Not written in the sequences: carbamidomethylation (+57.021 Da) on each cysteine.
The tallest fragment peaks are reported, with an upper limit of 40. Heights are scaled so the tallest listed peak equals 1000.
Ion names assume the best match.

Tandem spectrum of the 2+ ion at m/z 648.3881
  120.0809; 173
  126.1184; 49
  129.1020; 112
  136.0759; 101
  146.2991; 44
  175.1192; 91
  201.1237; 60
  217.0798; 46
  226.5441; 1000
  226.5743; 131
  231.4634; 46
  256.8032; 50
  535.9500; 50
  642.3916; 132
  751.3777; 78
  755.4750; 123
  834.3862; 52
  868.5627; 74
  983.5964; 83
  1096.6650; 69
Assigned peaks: {"175.1192": "y1", "642.3916": "y6", "755.4750": "y7", "868.5627": "y8", "983.5964": "y9", "1096.6650": "y10"}
Hits: {"QALDIIAPVLSR": "very strong, 99%"}
Mods: none; Formula: C58H102N16O17; Matched intensity: 22%; Cleavages seen: 6 of 11; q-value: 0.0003; Protein match: Non-specific serine/threonine protein kinase (FOMPIDRAFT_150002, S8EFI8); Residues: 1743-1754; Neutral mass: 1294.762 Da; Order taken from the database: Q1-A2, A7-S11

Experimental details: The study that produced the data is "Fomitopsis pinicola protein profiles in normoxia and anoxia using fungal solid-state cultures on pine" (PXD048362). The material is from Fomitopsis pinicola. The proteins had been digested by trypsin. The peptides were measured on Orbitrap Exploris 480.